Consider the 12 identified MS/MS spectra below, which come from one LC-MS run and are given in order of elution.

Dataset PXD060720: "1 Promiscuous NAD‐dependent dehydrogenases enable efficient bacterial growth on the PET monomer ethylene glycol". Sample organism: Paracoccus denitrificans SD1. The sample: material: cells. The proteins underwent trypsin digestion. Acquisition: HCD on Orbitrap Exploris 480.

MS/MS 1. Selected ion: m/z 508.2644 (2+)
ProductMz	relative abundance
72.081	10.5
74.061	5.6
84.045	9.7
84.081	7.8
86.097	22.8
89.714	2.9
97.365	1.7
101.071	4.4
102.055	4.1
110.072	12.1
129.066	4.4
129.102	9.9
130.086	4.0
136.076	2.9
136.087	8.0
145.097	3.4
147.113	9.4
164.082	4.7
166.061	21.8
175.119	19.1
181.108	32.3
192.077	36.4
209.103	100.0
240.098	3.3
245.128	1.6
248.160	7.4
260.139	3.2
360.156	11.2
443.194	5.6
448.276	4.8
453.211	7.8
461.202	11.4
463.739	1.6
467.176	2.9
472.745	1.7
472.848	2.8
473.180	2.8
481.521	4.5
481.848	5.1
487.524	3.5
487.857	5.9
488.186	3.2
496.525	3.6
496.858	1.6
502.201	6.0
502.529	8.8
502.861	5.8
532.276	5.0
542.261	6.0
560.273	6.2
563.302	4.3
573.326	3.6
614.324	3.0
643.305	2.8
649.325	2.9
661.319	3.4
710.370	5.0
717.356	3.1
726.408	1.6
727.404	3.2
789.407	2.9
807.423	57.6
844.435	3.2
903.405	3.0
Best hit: AHPFDTVTK
Conf.: 99%
Close rivals: none
Peak labels:
209.103 b2+
807.423 y7+
181.108 a2+
110.072 imm H
461.202 internal PFDT
360.156 internal PFD
72.081 imm V
129.102 y1-H2O+
147.113 y1+
84.081 imm K-NH3
248.160 y2+
560.273 internal PFDTV
74.061 imm T
710.370 y6+
448.276 y4+
563.302 y5+
130.086 y1-NH3+
661.319 internal PFDTVT
789.407 y7-H2O+
472.745 y8++
245.128 internal PF
463.739 y8-H2O++

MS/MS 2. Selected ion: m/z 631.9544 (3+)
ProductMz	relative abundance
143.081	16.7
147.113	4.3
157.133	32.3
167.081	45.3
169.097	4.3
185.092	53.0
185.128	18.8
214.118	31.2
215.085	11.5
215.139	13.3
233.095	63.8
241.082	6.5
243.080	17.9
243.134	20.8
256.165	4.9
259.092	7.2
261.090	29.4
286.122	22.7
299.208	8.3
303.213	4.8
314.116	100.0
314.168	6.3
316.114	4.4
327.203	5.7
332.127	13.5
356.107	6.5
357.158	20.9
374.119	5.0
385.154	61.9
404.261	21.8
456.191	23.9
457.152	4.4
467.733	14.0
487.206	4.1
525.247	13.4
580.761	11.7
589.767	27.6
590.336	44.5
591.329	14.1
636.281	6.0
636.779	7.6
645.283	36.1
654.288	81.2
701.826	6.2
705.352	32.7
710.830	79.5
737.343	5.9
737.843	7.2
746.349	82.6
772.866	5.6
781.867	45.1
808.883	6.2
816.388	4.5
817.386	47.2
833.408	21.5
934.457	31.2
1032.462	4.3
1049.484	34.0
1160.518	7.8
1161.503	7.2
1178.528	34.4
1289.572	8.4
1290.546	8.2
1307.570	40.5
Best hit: EMAAAIEEDTQDGETRK
Conf.: 99%
Close rivals: none
Peak labels:
314.116 b3-H2O+
746.349 y13++
654.288 y11++
710.830 y12++
233.095 a2+
385.154 b4-H2O+
817.386 y15++
781.867 y14++
1307.570 y11+
645.283 y11-H2O++
1178.528 y10+
1049.484 y9+
705.352 y6+
157.133 internal AI-CO
214.118 internal AAA
934.457 y8+
261.090 b2+
589.767 y10++
456.191 b5-H2O+
404.261 y3+
833.408 y7+
243.134 internal IE
185.128 internal AI
243.080 b2-H2O+
143.081 internal AA
467.733 y8++
332.127 b3+
525.247 y9++
215.139 internal IE-CO
580.761 y10-H2O++
1290.546 y11-NH3+
1160.518 y10-H2O+
1161.503 y10-NH3+
259.092 internal EE
737.843 y13-NH3++
356.107 internal EED-H2O
241.082 internal EE-H2O
314.168 internal AIE
701.826 y12-H2O++
737.343 y13-H2O++
327.203 internal AAAI
772.866 y14-H2O++
374.119 internal EED
256.165 internal AAI
303.213 y2+
816.388 y7-NH3+
1032.462 y9-NH3+
147.113 y1+
487.206 internal IEED

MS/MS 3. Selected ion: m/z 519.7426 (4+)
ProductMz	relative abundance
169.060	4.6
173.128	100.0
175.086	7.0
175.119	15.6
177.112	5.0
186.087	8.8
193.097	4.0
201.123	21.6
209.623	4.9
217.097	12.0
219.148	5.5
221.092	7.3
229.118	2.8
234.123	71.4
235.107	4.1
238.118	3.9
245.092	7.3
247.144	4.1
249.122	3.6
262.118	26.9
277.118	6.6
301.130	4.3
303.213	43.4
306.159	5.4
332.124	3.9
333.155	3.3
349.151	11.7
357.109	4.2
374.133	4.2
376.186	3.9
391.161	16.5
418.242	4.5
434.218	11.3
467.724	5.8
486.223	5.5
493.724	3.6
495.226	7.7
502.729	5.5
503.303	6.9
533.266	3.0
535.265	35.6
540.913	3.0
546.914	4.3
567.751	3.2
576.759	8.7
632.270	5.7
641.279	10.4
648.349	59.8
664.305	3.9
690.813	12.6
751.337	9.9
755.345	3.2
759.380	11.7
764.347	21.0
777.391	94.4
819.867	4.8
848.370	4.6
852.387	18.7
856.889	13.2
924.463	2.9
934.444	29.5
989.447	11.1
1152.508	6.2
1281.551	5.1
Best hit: TVYGQFVEYHTSMDDKR
Conf.: 99%
Close rivals: none
Peak labels:
173.128 a2+
777.391 b7-H2O+
303.213 y2+
201.123 b2+
764.347 y12++
852.387 y7+
175.119 y1+
856.889 y14++
690.813 y11++
349.151 internal YGQ
989.447 y8+
641.279 y10++
751.337 y6+
186.087 internal GQ
576.759 y9++
495.226 y8++
221.092 internal YG
1152.508 y9+
632.270 y10-H2O++
486.223 y8-H2O++
219.148 internal FV-CO
1281.551 y10+
209.623 y3++
819.867 y13-NH3++
848.370 y14-NH3++
418.242 y3+
301.130 internal YH
247.144 internal FV
193.097 internal YG-CO
376.186 internal FVE
664.305 y5+
333.155 internal GQF
567.751 y9-H2O++
755.345 y12-H2O++
533.266 y4+
229.118 internal VE

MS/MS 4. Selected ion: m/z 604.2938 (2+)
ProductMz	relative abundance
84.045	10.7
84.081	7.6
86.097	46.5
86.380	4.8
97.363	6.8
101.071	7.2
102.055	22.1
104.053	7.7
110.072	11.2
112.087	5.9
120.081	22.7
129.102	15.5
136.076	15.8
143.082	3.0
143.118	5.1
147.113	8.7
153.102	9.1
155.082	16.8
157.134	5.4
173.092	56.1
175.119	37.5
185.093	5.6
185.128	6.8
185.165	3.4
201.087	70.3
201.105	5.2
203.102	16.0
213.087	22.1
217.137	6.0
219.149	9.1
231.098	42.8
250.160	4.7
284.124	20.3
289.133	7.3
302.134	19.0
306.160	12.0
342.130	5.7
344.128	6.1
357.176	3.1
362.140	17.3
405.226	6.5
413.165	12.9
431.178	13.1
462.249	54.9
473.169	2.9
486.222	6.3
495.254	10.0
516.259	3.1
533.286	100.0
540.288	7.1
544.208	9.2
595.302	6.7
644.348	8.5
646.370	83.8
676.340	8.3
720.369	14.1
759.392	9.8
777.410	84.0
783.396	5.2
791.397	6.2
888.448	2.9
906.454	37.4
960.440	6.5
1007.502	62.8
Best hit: AETEMIAGVMR
Conf.: 99%
Close rivals: none
Peak labels:
533.286 y5+
777.410 y7+
646.370 y6+
201.087 b2+
1007.502 y9+
173.092 a2+
462.249 y4+
86.097 imm L/I
231.098 internal ET
175.119 y1+
906.454 y8+
102.055 imm E
213.087 internal ET-H2O
284.124 b3-H2O+
302.134 b3+
362.140 internal TEM
203.102 internal ET-CO
431.178 b4+
413.165 b4-H2O+
306.160 y2+
84.045 imm E-H2O
495.254 y9-H2O++
544.208 b5-H2O+
104.053 imm M
289.133 y2-NH3+
185.128 internal IA
405.226 y3+
344.128 internal TEM-H2O
112.087 imm R-NH3
157.134 internal IA-CO
516.259 y5-NH3+
888.448 y8-H2O+

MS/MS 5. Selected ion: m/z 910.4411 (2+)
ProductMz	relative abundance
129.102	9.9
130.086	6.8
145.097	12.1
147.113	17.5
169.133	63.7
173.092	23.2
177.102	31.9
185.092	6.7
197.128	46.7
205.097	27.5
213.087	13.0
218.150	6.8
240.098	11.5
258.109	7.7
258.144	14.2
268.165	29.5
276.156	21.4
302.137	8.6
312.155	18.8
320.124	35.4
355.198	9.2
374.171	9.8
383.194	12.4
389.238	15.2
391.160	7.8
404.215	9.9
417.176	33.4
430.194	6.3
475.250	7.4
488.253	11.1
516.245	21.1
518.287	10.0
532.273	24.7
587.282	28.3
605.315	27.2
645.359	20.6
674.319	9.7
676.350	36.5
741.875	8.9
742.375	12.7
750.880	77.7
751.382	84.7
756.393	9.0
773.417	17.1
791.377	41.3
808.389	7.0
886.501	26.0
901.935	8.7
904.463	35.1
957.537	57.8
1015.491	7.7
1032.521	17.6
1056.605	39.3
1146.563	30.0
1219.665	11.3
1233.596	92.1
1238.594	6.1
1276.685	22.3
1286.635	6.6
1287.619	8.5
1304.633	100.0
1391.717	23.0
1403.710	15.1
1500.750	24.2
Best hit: GFDPVASNQLDASEIEK
Conf.: 99%
Close rivals: none
Peak labels:
1304.633 y12+
1233.596 y11+
751.382 y14++ isotope
750.880 y14++
169.133 internal PV-CO
197.128 internal PV
791.377 y7+
676.350 y6+
320.124 b3+
904.463 y8+
417.176 b4+
177.102 a2+
1146.563 y10+
268.165 internal PVA
587.282 b6+
205.097 b2+
605.315 y5+
1500.750 y14+
276.156 y2+
516.245 b5+
312.155 internal DPV
1032.521 y9+
147.113 y1+
389.238 y3+
1403.710 y13+
258.144 y2-H2O+
213.087 internal DP
742.375 y14-H2O++ isotope
383.194 internal DPVA
488.253 a5+
518.287 y4+
129.102 y1-H2O+
674.319 b7+
355.198 internal PVAS
741.875 y14-H2O++
1015.491 y9-NH3+
808.389 y15++
130.086 y1-NH3+
185.092 internal DP-CO
Further peaks fit a co-eluting peptide: TAEQDGYVALQLGAGEAK (2+), giving b2+ 173.092, y2+ 218.150, b3+ 302.137, y4+ 404.215, b4+ 430.194, y5+ 475.250, y6+ 532.273, y7+ 645.359, y8+ 773.417, y9+ 886.501, y10+ 957.537, y11+ 1056.605, y12+ 1219.665, y13+ 1276.685, y14+ 1391.717

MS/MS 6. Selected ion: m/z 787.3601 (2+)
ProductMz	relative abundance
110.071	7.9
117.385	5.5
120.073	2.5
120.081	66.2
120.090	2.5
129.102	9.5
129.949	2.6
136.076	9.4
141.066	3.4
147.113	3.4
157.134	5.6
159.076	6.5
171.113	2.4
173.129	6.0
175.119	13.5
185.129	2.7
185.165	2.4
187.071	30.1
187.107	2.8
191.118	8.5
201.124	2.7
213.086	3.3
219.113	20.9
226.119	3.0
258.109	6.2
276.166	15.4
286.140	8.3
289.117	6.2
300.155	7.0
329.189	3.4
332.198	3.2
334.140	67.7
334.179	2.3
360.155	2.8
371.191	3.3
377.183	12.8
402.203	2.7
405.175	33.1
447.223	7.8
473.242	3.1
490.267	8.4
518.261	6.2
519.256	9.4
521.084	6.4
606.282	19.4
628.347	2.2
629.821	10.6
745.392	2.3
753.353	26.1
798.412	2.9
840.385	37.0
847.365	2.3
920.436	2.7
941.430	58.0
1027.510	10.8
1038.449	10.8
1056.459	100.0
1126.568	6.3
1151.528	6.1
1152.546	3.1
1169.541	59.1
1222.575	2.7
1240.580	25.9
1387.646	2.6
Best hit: GEFALDTSFSNETR
Conf.: 99%
Close rivals: none
Peak labels:
1056.459 y9+
334.140 b3+
120.081 imm F
1169.541 y10+
941.430 y8+
840.385 y7+
405.175 b4+
187.071 b2+
753.353 y6+
1240.580 y11+
219.113 internal FA
606.282 y5+
276.166 y2+
175.119 y1+
377.183 a4+
1038.449 y9-H2O+
519.256 y4+
191.118 internal FA-CO
490.267 a5+
447.223 internal FALD
300.155 internal ALD
159.076 a2+
518.261 b5+
1151.528 y10-H2O+
157.134 internal AL-CO
332.198 internal FAL
185.129 internal AL
1222.575 y11-H2O+
1387.646 y12+

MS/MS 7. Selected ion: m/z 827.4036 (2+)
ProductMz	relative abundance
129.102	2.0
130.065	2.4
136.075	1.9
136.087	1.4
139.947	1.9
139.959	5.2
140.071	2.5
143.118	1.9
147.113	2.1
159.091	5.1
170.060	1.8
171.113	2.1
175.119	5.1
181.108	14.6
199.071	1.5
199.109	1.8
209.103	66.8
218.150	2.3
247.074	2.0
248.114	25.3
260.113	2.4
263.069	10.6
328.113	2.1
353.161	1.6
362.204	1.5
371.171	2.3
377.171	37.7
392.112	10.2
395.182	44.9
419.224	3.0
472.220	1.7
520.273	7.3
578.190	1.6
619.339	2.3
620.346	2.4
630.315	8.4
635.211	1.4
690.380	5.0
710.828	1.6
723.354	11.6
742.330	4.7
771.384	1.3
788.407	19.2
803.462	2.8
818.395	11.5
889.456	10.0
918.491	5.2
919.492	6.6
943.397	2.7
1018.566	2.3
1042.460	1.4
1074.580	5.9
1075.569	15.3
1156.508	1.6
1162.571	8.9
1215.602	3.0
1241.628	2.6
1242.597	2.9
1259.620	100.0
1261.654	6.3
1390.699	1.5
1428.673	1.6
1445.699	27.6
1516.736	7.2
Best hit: HAWPSWTPTANMVR
Conf.: 99%
Close rivals: none
Peak labels:
1259.620 y11+
209.103 b2+
395.182 b3+
377.171 b3-H2O+
1445.699 y12+
788.407 y7+
181.108 a2+
723.354 y12++
818.395 prec-H2O++
889.456 y8+
1162.571 y10+
630.315 y11++
1516.736 y13+
175.119 y1+
159.091 imm W
1242.597 y11-NH3+
371.171 internal WPS
171.113 internal TP-CO
199.109 internal TP
472.220 internal PSWT
353.161 internal WPS-H2O
1428.673 y12-NH3+
771.384 y7-NH3+
Further peaks fit a co-eluting peptide: M[Oxidation]DEWGVDIAVTGSQK (2+), giving y1+ 147.113, b2+ 263.069, y3+ 362.204, b3+ 392.112, y4+ 419.224, y5+ 520.273, b4+ 578.190, y6+ 619.339, b5+ 635.211, y7+ 690.380, y8+ 803.462, y9+ 918.491, y11+ 1074.580

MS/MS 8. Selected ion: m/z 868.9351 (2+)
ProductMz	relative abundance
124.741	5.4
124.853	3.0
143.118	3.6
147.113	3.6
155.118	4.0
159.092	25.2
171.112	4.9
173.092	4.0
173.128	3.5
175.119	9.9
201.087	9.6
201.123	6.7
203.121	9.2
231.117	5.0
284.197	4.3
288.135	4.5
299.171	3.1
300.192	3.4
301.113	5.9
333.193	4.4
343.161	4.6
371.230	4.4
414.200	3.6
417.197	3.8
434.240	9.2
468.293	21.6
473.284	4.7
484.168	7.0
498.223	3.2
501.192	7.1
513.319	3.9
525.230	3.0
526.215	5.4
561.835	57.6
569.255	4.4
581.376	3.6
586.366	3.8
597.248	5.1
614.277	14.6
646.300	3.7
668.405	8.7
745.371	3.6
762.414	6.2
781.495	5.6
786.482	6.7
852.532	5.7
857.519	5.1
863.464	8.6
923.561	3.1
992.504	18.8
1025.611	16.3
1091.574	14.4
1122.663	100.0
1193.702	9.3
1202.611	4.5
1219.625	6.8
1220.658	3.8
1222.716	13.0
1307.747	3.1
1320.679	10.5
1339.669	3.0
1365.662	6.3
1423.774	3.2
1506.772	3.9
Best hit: VMWTQVETGSAITWK
Conf.: 99%
Close rivals: none
Peak labels:
159.092 imm W
992.504 y9+
1091.574 y10+
1320.679 y12+
434.240 y3+
203.121 a2+
863.464 y8+
1219.625 y11+
762.414 y7+
231.117 b2+
1202.611 y11-NH3+
333.193 y2+
1506.772 y13+
417.197 b3+
646.300 b5+
745.371 b6+
147.113 y1+
Further peaks fit a co-eluting peptide: AEIDNAPPAASLLGAAVR (2+), giving y1+ 175.119, b2+ 201.087, y5+ 473.284, y6+ 586.366, b6+ 614.277, y8+ 786.482, y9+ 857.519, y11+ 1025.611, y12+ 1122.663, y13+ 1193.702, y14+ 1307.747

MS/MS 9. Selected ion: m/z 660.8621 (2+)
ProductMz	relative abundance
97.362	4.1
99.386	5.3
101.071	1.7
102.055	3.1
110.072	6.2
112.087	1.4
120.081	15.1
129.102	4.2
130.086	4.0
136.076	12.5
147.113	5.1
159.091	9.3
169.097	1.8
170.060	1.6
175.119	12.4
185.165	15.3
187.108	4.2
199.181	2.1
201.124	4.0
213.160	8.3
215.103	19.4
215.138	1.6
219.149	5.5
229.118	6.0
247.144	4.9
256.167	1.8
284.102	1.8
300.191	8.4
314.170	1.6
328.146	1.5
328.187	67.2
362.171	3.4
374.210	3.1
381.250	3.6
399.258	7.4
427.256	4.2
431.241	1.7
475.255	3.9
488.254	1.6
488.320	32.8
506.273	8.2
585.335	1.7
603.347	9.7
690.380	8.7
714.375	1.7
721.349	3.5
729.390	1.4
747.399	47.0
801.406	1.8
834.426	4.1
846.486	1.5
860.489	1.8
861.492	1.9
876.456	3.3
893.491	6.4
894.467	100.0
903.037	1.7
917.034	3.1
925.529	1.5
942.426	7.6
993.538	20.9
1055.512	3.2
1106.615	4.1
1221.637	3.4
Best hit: LLM[Oxidation]ILSLSDGSR
Conf.: 90%
Close rivals: none
Peak labels:
175.119 y1+
834.426 y8+
721.349 y7+
374.210 b3+
199.181 a2+
112.087 imm R-NH3

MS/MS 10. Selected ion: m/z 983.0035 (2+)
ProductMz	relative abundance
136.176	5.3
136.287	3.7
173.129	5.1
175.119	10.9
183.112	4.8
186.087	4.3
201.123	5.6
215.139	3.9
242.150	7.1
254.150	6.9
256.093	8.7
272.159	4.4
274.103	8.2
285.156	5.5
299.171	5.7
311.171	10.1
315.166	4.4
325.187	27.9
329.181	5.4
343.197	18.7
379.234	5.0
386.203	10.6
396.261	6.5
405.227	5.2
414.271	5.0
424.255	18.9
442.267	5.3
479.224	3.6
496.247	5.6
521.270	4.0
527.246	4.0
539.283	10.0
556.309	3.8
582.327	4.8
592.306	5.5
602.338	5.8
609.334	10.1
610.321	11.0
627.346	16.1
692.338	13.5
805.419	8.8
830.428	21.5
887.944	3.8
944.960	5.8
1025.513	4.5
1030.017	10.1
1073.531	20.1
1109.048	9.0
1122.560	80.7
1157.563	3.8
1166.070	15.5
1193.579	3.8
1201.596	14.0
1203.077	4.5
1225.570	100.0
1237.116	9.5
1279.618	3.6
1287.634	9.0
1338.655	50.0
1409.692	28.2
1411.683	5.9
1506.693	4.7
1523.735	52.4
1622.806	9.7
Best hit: AGITVNAICPGYIGTEMVR
Conf.: 90%
Close rivals: none
Peak labels:
1225.570 y11+
1122.560 y10+
1523.735 y14+
1338.655 y12+
1409.692 y13+
325.187 b4-H2O+
424.255 b5-H2O+
343.197 b4+
627.346 b7+
692.338 y6+
610.321 b7-NH3+
175.119 y1+
386.203 internal TVNA
609.334 b7-H2O+
539.283 b6-NH3+
1622.806 y15+
805.419 y7+
242.150 b3+
254.150 internal GIT-H2O
299.171 internal NAI
201.123 internal TV
285.156 internal VNA
442.267 b5+
405.227 y3+
173.129 internal TV-CO
414.271 a5+
183.112 internal TV-H2O
1025.513 y9+
315.166 internal TVN
272.159 internal GIT
186.087 internal NA
215.139 internal IT
556.309 b6+

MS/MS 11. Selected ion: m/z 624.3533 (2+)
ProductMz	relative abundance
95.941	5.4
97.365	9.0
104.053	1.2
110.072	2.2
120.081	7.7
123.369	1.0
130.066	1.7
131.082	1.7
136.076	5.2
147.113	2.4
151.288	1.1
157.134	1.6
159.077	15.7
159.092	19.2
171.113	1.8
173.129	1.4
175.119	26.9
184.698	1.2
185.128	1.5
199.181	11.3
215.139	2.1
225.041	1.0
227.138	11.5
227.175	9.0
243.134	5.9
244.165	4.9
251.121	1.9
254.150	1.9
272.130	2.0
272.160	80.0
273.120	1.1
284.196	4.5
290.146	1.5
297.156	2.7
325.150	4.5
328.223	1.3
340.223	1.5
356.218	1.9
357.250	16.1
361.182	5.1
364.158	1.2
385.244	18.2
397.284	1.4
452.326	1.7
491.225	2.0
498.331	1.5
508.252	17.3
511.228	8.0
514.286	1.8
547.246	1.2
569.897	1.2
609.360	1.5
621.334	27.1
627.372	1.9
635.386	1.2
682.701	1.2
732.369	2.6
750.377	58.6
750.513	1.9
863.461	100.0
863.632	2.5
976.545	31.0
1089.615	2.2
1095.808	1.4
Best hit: TGLILEIFADR
Conf.: 99%
Close rivals: none
Peak labels:
863.461 y7+
272.160 b3+
750.377 y6+
976.545 y8+
621.334 y5+
175.119 y1+
385.244 b4+
508.252 y4+
357.250 a4+
159.077 b2+
199.181 internal LI-CO
227.175 internal LI
120.081 imm F
243.134 internal LE
361.182 y3+
244.165 a3+
284.196 internal GLI
732.369 y6-H2O+
215.139 internal LE-CO
491.225 y4-NH3+
627.372 b6+
356.218 internal ILE
254.150 b3-H2O+
171.113 internal GL
131.082 a2+
609.360 b6-H2O+
498.331 b5+
290.146 y2+
273.120 y2-NH3+

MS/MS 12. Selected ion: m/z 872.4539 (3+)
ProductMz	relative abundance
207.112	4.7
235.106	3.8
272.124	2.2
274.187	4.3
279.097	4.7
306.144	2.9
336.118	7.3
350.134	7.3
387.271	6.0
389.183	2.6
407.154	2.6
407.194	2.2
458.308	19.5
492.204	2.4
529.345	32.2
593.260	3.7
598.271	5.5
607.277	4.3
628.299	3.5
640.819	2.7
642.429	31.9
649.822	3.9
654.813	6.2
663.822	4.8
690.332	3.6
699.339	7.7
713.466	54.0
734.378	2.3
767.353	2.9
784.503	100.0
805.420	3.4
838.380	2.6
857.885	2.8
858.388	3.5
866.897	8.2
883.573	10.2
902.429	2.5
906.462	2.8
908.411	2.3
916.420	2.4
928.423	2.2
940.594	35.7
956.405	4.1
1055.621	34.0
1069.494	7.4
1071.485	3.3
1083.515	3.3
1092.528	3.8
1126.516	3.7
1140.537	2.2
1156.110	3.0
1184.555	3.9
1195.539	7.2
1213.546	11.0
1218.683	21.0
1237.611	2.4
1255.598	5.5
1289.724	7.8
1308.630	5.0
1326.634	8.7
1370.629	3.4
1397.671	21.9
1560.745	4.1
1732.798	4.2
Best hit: AAYGETPHELGSLAYDGVAAIAALVR
Conf.: 99%
Close rivals: none
Peak labels:
784.503 y8+
713.466 y7+
940.594 y10+
1055.621 y11+
529.345 y5+
642.429 y6+
1397.671 b14+
1218.683 y12+
458.308 y4+
1213.546 b12+
883.573 y9+
1326.634 b13+
866.897 b17++
1289.724 y13+
699.339 b14++
1069.494 b10+
350.134 internal YGE
336.118 internal YDG
1195.539 b12-H2O+
654.813 b13-H2O++
387.271 y3+
598.271 b12-H2O++
1308.630 b13-H2O+
663.822 b13++
279.097 internal YD
207.112 internal AY-CO
274.187 y2+
607.277 b12++
1732.798 b17+
1560.745 b15+
956.405 b9+
235.106 internal AY
593.260 b6+
1126.516 b11+
690.332 b14-H2O++
858.388 b17-H2O++ isotope
306.144 b3+
857.885 b17-H2O++
407.154 internal AYDG
838.380 b16++
916.420 b18++
492.204 b5+
272.124 internal DGV